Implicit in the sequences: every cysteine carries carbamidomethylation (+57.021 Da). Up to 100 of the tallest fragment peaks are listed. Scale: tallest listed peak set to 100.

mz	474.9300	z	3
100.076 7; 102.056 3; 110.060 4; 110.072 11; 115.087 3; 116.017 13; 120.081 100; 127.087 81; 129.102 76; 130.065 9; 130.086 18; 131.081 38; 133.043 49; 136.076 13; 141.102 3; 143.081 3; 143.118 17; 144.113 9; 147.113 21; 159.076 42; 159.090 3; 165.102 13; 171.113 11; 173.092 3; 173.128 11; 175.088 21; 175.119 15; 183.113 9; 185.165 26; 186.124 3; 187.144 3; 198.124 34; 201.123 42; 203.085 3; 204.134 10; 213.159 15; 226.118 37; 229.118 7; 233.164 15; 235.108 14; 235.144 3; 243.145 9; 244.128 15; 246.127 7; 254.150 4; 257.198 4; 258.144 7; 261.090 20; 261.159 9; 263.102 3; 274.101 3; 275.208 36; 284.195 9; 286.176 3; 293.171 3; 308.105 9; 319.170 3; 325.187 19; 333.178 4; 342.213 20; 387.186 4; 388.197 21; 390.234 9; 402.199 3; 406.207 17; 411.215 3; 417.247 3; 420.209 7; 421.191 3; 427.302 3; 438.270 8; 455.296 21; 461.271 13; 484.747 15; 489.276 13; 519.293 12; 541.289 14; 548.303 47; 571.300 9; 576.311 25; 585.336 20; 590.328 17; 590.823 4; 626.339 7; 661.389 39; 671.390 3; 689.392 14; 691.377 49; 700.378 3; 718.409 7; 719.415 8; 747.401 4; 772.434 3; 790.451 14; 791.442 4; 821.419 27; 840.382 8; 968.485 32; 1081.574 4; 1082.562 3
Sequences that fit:
#1 [+43.0058]-KAVIFCLSADKK (prob. 99%)
Monoisotopic mass: 1421.7701 Da
Matched intensity: 45%
Backbone bonds with an ion: 11 of 11
Protein: Destrin (DSTN, P60981)
Residues: 34-45
Taxon: Homo sapiens
Precursor neutral mass: 1421.768 Da
Order taken from the database: none
Peak assignments: y1 at 147.113, y2 at 275.208, y3 at 390.234, y4 at 461.271, y5 at 548.303, y6 at 661.389, y7 at 821.419, y7 2+ at 411.215, y8 at 968.485, y8 2+ at 484.747, y9 at 1081.574, y9 2+ at 541.289, y10 2+ at 590.823, y11 2+ at 626.339, b2 at 243.145, b3 at 342.213, b4 at 455.296, y1-H2O at 129.102, y1-NH3 at 130.086, y2-H2O at 257.198, b2-NH3 at 226.118, b3-NH3 at 325.187, b4-NH3 at 438.270, b5-NH3 at 585.336, b5-NH3 2+ at 293.171, a1 at 144.113, a4 at 427.302, internal SAD at 274.101, internal AVI at 284.195, internal LSAD at 387.186, internal SADK at 402.199, internal IFC at 421.191, immonium F at 120.081, immonium C(cam) at 133.043

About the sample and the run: The sample was prepared from Homo sapiens. Extracellular matrix remodelling in varicose saphenous veins was compared with normal saphenous veins using proteomics. ECM proteins were sequentially extracted with NaCl and guanidine hydrochloride from tissue of six patients per group. Recorded for this sample: material: saphenous vein tissue; clinical group: normal saphenous vein; extract: 0.5 M NaCl extract. Enzyme: trypsin. Fragmentation | HCD.